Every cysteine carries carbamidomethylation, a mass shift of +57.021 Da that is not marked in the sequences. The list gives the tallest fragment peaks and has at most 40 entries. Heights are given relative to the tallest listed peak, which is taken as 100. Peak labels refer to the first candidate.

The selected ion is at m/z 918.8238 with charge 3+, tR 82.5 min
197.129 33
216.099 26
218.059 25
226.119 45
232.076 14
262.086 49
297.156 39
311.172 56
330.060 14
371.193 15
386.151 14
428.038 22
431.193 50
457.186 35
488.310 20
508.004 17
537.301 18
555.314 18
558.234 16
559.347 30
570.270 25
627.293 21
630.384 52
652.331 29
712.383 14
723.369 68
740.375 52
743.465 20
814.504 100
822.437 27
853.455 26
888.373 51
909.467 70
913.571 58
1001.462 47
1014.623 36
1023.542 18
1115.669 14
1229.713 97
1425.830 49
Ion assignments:
ion	m/z
y4+	488.31
y5+ +A	559.35
y6+ +A	630.38
y7+ +I	743.47
y8+ +A	814.50
y9+ +V	913.57
y10+ +T	1014.62
y11+ +T	1115.67
y12+ +N	1229.71
y14+ +PV	1425.83
b2+ +TC	262.09
b5+ +PQA	558.23
b8+ +CIG	888.37
b9+ +I	1001.46
internal-PV	197.13
internal-TN	216.10
internal-PQ	226.12
internal-AC	232.08
internal-PQA	297.16
internal-NPV	311.17
internal-AAEV	371.19
internal-CPQ	386.15
internal-CPQA	457.19
internal-PQACI	570.27
internal-PQACIG	627.29
Top candidate: TCPQACIGIITNPVNTTVAIAAEVLK
Estimated confidence: 99%
Calculated monoisotopic mass: 2753.4456 Da
Matched intensity: 67%
Cleavages seen: 14 of 25
Neutral mass: 2753.450 Da
Residues the ladder does not order: T1-C2, P3-A5, C6-G8, I10-N12, P13-V14, E23-K26

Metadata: Digestion of the proteins employed trypsin.